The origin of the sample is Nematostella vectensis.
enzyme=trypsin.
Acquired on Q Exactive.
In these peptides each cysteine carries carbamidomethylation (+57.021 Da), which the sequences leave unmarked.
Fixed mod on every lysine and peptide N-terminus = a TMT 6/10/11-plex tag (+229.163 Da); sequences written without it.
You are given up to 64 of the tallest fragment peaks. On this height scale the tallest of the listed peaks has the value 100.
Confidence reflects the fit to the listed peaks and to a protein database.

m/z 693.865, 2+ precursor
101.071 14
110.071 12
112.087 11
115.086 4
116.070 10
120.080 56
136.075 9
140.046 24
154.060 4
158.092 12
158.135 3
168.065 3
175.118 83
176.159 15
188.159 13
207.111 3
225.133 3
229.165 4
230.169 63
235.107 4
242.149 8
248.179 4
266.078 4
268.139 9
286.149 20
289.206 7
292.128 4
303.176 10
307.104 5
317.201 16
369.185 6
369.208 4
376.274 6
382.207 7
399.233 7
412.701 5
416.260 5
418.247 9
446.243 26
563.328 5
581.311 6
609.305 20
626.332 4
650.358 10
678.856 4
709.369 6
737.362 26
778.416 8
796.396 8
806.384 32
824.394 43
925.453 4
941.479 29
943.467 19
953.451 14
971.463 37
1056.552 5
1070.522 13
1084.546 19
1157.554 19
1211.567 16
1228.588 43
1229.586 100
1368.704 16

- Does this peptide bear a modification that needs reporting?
  No reportable modification.

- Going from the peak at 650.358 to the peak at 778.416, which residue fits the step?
  The match is glutamine (Q): gap 128.058, residue mass 128.059.

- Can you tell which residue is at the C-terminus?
  Arginine [R].

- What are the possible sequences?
  SEYQSFLQR
Conf.: 0.99

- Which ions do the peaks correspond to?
  * 101.071 = Q immonium
* 112.087 = R-NH3 immonium
* 120.080 = F immonium
* 136.075 = Y immonium
* 158.092 = y1-NH3
* 175.118 = y1
* 207.111 = internal-SF-CO
* 230.169 = whole tag
* 235.107 = internal-SF
* 242.149 = internal-LQ
* 286.149 = y2-NH3
* 289.206 = a1
* 292.128 = internal-YQ
* 303.176 = y2
* 317.201 = b1
* 399.233 = y3-NH3
* 416.260 = y3
* 418.247 = a2
* 446.243 = b2
* 563.328 = y4
* 581.311 = a3
* 609.305 = b3
* 650.358 = y5
* 709.369 = a4
* 737.362 = b4
* 778.416 = y6
* 796.396 = a5
* 806.384 = b5-H2O
* 824.394 = b5
* 941.479 = y7
* 943.467 = a6
* 953.451 = b6-H2O
* 971.463 = b6
* 1056.552 = a7
* 1070.522 = y8
* 1084.546 = b7

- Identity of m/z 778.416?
  The peak at m/z 778.416 is assigned to y6, which represents the last 6 residues (QSFLQR), charge 1+.

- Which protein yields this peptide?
  MACPF domain-containing protein (NEMVEDRAFT_v1g196263, A7RF41), residues 205 to 213.